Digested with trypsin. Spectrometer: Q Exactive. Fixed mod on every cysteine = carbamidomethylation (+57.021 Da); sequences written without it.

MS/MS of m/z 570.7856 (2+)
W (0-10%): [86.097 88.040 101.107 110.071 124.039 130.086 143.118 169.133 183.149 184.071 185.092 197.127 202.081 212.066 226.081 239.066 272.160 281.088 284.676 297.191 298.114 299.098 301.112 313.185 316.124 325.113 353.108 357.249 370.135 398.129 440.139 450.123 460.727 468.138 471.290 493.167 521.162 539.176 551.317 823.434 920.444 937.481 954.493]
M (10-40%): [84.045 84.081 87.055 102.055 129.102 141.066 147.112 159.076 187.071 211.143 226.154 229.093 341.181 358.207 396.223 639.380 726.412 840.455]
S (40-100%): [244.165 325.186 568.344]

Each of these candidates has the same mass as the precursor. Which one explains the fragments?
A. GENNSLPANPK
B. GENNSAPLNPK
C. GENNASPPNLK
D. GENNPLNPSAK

Option B.

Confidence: almost certain
Fragment annotation:
84.05  Imm-E-H2O
84.08  Imm-K-NH3
86.10  Imm-L/I
87.06  Imm-N
101.11  Imm-K
102.06  Imm-E
129.10  y1-H2O
130.09  y1-NH3
147.11  y1
159.08  a2
183.15  internal PL-CO
184.07  internal NS-H2O
187.07  b2
202.08  internal NS
211.14  internal PL
226.15  y2-H2O
229.09  internal NN
244.17  y2
284.68  y5(2+)
298.11  internal NNS-H2O
301.11  b3
316.12  internal NNS
325.19  internal PLN
341.18  y3-NH3
358.21  y3
396.22  internal APLN
398.13  b4-NH3
471.29  y4
551.32  y5-NH3
568.34  y5
639.38  y6
726.41  y7
823.43  y8-NH3
840.46  y8
954.49  y9